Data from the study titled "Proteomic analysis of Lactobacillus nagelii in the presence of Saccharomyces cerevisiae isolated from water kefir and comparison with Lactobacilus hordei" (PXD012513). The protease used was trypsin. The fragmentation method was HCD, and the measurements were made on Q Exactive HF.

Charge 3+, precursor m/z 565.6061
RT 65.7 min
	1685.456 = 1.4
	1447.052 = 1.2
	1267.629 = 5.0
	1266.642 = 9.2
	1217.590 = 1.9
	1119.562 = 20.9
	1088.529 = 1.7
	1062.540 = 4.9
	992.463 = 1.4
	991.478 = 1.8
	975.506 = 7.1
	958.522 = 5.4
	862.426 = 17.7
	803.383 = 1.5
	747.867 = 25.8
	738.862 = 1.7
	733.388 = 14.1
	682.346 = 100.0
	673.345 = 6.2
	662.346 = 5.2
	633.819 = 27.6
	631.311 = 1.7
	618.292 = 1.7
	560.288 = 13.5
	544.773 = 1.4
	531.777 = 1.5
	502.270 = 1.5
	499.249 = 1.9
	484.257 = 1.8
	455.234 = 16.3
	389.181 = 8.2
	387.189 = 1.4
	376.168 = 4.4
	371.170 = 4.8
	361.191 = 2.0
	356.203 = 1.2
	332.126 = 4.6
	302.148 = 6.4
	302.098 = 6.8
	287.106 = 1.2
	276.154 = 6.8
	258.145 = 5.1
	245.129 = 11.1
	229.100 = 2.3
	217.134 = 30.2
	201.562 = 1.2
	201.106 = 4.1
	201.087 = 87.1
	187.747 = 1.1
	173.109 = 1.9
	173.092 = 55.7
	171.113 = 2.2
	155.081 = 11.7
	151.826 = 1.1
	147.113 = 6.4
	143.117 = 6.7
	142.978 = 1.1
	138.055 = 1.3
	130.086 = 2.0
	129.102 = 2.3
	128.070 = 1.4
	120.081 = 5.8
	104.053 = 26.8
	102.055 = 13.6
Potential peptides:
1. AEMPFGSIEATREEK: confident, 99%
Formula: C72H115N19O26S
Calculated mass: 1693.7981 Da
Precursor error: -1.0 ppm
Intensity explained: 88%
Backbone bonds with an ion: 11 of 14
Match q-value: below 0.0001
Source protein: Nitroreductase (BSQ49_00535, A0A3Q8CAT6)
Species: Liquorilactobacillus hordei
Observed mass: 1693.796 Da
Annotated peaks:
147.113,y1
276.154,y2
662.346,y5
733.388,y6
862.426,y7
975.506,y8
1062.540,y9
531.777,y9²⁺
1119.562,y10
560.288,y10²⁺
1266.642,y11
633.819,y11²⁺
682.346,y12²⁺
455.234,y12³⁺
747.867,y13²⁺
201.087,b2
332.126,b3
129.102,y1-H2O
130.086,y1-NH3
258.145,y2-H2O
387.189,y3-H2O
673.345,y12-H2O²⁺
738.862,y13-H2O²⁺
803.383,y14-H2O²⁺
173.092,a2
201.106,int MP-CO
217.134,int PF-CO
229.100,int MP
245.129,int PF
302.148,int PFG
376.168,int MPF
389.181,int PFGS
631.311,int PFGSIE
102.055,immonium E
104.053,immonium M
120.081,immonium F